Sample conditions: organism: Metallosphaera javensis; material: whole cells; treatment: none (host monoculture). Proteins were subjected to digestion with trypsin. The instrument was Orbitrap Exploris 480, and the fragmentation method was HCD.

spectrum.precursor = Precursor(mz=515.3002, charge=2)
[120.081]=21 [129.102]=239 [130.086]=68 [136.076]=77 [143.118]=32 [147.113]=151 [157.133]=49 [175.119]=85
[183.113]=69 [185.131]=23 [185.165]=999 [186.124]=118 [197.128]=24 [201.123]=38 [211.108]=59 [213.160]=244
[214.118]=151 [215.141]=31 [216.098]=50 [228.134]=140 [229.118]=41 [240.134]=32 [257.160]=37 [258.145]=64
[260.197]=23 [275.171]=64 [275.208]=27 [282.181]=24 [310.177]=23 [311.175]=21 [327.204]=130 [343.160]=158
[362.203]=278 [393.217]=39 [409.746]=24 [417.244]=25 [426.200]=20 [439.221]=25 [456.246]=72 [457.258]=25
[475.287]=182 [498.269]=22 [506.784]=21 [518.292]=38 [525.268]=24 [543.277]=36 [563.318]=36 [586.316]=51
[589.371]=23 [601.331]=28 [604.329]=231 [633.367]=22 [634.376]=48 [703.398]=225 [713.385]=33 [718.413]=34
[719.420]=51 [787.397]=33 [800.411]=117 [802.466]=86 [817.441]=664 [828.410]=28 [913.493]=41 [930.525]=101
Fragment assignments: y1 +K = 147.113; y2 +Q = 275.171; y3 +S = 362.203; y4 +I = 475.287; y5 +E = 604.329; y6 +V = 703.398; y7 +N = 817.441; y8 +I = 930.525; b2 +VI = 213.160; b3 +N = 327.204; y1-H2O = 129.102; y1-NH3 = 130.086; y2-H2O = 257.160; y2-NH3 = 258.145; y5-H2O = 586.316; y7-NH3 = 800.411; y8-NH3 = 913.493; y8-NH3 2+ = 457.258; b3-NH3 = 310.177; a2 = 185.165; parent-NH3 2+ = 506.784; int IS-H2O = 183.113; int NV-CO = 186.124; int IS = 201.123; int VE-H2O = 211.108; int NV = 214.118; int SQ = 216.098; int IN = 228.134; int VE = 229.118; int NVE = 343.160; int INVE = 456.246
Best match: VINVEISQK (confidence 0.99)
Formula: C45H80N12O15 | Calculated mass: 1028.5866 Da | Error: -0.7 ppm | Intensity explained: 81% | Bonds covered: 8 of 8 | Measured neutral mass: 1028.586 Da | Order taken from the database: none